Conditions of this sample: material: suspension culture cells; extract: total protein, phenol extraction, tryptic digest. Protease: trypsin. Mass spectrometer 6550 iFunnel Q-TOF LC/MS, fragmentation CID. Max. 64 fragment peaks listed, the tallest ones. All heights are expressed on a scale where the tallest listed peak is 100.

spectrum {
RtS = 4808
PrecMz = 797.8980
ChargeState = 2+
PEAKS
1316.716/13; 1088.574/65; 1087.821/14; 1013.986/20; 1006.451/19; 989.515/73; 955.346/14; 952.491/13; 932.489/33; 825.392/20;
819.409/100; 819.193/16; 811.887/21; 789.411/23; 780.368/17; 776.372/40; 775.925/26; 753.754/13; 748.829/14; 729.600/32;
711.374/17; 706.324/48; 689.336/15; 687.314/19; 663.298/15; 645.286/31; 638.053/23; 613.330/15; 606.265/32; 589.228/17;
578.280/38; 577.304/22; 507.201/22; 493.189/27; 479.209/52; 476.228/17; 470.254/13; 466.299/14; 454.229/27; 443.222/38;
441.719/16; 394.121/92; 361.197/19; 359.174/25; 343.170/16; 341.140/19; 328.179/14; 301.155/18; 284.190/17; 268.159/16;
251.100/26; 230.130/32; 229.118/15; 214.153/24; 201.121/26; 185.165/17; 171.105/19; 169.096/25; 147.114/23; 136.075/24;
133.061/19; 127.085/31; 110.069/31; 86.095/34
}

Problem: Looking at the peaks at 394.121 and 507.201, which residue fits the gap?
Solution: With a residue mass of 113.084, leucine or isoleucine (L/I) matches the gap of 113.080.

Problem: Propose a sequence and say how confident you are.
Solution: YDDIVGILETDDVK
Chance of being right: 99%
Other possibilities: none in contention

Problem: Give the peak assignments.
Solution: 86.095: Imm-L/I, 136.075: Imm-Y, 147.114: y1, 251.100: a2, 394.121: b3, 476.228: y4, 479.209: a4, 507.201: b4, 645.286: b6-H2O, 663.298: b6, 706.324: y6, 776.372: b7, 819.409: y7, 932.489: y8, 989.515: y9, 1088.574: y10, 1316.716: y12